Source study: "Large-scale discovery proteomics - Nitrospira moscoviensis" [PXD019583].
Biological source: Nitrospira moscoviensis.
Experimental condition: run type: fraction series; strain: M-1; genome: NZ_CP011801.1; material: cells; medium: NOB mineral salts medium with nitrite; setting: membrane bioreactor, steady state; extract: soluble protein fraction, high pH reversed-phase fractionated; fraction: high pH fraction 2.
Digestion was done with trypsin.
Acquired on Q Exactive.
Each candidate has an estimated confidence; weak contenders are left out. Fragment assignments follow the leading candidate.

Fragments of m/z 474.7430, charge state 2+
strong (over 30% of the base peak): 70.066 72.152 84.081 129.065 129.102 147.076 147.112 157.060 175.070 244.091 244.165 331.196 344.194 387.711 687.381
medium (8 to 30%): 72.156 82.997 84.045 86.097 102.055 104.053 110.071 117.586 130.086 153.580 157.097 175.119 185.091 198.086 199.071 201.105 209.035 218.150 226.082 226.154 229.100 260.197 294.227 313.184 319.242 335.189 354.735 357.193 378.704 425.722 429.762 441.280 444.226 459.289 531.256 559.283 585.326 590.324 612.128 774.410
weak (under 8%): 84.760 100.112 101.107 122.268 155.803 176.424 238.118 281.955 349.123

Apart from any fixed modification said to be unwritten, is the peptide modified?
Negative.

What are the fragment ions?
147.112: y1
244.165: y2
331.196: y3
459.289: y4
590.324: y5
687.381: y6
344.194: y6++
774.410: y7
387.711: y7++
175.070: b2
129.102: y1-H2O
130.086: y1-NH3
226.154: y2-H2O
313.184: y3-H2O
441.280: y4-H2O
335.189: y6-H2O++
378.704: y7-H2O++
157.060: b2-H2O
244.091: b3-H2O
147.076: a2
157.097: internal SP-CO
185.091: internal SP
201.105: internal PM-CO
229.100: internal PM
357.193: internal PMK
444.226: internal SPMK
70.066: imm. P
84.081: imm. K-NH3
101.107: imm. K
104.053: imm. M

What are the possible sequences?
- SSSPMKSPK: 0.99

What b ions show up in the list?
b2.